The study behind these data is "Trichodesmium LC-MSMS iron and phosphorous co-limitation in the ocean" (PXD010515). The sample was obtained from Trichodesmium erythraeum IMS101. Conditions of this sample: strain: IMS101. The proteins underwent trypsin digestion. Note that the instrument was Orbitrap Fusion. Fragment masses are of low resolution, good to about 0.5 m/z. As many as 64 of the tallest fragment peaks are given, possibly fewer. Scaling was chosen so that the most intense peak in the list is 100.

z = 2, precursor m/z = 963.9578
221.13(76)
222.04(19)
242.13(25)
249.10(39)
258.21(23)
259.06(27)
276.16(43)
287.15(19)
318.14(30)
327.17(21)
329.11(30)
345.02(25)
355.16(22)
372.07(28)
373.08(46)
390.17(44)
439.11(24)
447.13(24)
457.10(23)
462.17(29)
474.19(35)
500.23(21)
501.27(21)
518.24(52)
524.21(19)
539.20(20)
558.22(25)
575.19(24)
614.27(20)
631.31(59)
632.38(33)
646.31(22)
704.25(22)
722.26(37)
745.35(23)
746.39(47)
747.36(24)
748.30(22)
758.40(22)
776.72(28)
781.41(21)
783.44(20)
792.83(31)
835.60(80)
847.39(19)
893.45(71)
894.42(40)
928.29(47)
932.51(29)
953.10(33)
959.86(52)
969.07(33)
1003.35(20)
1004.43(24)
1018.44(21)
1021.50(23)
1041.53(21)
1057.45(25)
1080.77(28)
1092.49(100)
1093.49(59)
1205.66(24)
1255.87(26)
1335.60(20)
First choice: TFSQEEIAQFDLQNEK (99%)
Modifications: none
Molecular formula: C84H127N21O31
Calculated mass: 1925.9007 Da
Precursor mass error: +0.2 ppm
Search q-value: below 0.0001
Species: Trichodesmium erythraeum
Residues the ladder does not order: T1-F2, S3-E6, E15-K16
Peak labels: a2 at 221.13 | b2 at 249.10 | y2-H2O at 258.21 | y2-NH3 at 259.06 | y2 at 276.16 | b3-H2O at 318.14 | y3 at 390.17 | b4-NH3 at 447.13 | y4-H2O at 500.23 | y4-NH3 at 501.27 | y4 at 518.24 | b5-H2O at 575.19 | y5-NH3 at 614.27 | y5 at 631.31 | b6-H2O at 704.25 | b6 at 722.26 | y6 at 746.39 | y6 isotope at 747.36 | y7 at 893.45 | y7 isotope at 894.42 | y8-NH3 at 1004.43 | y8 at 1021.50 | y9 at 1092.49 | y9 isotope at 1093.49 | y10 at 1205.66